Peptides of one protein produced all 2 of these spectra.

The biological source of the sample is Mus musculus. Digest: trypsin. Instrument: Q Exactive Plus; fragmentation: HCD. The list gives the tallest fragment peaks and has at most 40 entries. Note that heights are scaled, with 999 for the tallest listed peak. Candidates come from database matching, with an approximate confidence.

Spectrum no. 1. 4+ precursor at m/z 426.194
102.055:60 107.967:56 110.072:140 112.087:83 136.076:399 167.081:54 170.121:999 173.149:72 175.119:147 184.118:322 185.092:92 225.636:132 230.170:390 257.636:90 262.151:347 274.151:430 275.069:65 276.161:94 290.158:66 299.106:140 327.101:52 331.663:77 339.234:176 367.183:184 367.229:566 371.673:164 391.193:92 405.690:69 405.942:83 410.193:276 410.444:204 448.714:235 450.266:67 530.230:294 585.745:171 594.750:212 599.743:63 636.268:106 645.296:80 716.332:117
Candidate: (tmt)-HM(ox)EM(diox)YADRESR
How sure: probable, 90%
Interpreted peaks: y_1 = 175.119; y_2 = 262.151; y_3 = 391.193; y_4++ = 274.151; y_5++ = 331.663; y_6++ = 367.183; y_7++ = 448.714; y_8++ = 530.230; y_9++ = 594.750; b_1 = 367.229; b_1++ = 184.118; b_2++ = 257.636; y_5-NH3 = 645.296; y_6-NH3 = 716.332; y_9-H2O++ = 585.745; b_2-CH4SO = 450.266; a_1 = 339.234; p-CH4SO++++ = 410.193; int. M(diox)Y-CO = 299.106; int. M(diox)Y = 327.101; Imm-E = 102.055; Imm-H = 110.072; Imm-R-NH3 = 112.087; Imm-Y = 136.076; whole tag = 230.170; p-CH4SO++++ iso1 = 410.444

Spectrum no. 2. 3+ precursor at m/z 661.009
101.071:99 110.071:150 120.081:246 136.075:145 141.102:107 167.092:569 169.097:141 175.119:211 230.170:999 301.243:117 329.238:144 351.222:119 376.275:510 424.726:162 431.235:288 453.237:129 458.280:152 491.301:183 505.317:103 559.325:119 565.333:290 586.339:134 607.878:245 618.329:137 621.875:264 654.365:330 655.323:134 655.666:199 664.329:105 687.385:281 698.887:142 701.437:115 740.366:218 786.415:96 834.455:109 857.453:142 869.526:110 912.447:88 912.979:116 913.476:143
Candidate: (tmt)-VETQFQNGH(cam)YDK(tmt)
How sure: probable, 90%
Interpreted peaks: y_1 = 376.275; y_2 = 491.301; y_3 = 654.365; y_4++ = 424.726; y_5++ = 453.237; b_1 = 329.238; b_2 = 458.280; b_3 = 559.325; b_4 = 687.385; b_5 = 834.455; b_9++ = 664.329; a_1 = 301.243; Imm-Q = 101.071; Imm-H = 110.071; Imm-F = 120.081; Imm-Y = 136.075; whole tag = 230.170

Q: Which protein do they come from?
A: Acetyl-CoA carboxylase 1 (Acaca, Q5SWU9).